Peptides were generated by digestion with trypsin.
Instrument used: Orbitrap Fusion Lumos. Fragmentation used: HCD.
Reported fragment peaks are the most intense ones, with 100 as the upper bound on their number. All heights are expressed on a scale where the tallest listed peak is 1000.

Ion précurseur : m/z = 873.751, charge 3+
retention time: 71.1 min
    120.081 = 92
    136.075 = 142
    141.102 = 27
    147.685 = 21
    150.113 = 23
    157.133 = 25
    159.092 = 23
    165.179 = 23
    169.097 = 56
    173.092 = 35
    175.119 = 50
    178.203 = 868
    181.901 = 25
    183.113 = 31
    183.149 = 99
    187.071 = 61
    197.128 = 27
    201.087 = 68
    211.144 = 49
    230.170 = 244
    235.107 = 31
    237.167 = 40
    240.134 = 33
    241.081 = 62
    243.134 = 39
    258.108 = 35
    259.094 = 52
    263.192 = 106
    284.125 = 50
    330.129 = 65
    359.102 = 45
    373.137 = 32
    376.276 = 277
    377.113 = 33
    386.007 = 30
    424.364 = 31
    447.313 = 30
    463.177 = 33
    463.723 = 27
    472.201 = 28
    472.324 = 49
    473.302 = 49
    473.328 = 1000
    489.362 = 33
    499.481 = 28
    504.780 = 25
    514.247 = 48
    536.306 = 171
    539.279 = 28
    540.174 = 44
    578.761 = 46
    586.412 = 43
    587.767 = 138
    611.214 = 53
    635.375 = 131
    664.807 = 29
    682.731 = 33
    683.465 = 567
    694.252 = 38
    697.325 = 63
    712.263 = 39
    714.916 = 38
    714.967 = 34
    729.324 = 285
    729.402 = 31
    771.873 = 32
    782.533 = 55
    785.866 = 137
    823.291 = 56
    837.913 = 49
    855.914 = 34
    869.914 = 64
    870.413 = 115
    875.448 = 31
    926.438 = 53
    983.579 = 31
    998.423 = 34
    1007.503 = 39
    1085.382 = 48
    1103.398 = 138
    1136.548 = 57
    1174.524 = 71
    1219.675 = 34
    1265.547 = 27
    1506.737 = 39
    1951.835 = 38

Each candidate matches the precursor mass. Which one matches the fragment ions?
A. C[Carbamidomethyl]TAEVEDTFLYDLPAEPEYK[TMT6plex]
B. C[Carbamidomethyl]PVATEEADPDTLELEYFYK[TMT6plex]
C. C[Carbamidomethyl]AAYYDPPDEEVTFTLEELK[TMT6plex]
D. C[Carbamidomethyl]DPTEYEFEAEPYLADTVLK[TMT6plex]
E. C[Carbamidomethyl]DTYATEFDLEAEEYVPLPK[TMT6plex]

The answer is C[Carbamidomethyl]DTYATEFDLEAEEYVPLPK[TMT6plex], option E.

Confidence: almost certain, 99%
Labelled peaks:
120.08 → imm. F
136.08 → imm. Y
230.17 → intact tag
237.17 → y2 2+
330.13 → internal EAE
359.10 → b3-H2O
376.28 → y1
377.11 → b3
473.30 → y6 2+
473.33 → y2
540.17 → b4
586.41 → y3
611.21 → b5
683.47 → y4
694.25 → b6-H2O
712.26 → b6
782.53 → y5
823.29 → b7-H2O
1085.38 → b9-H2O
1103.40 → b9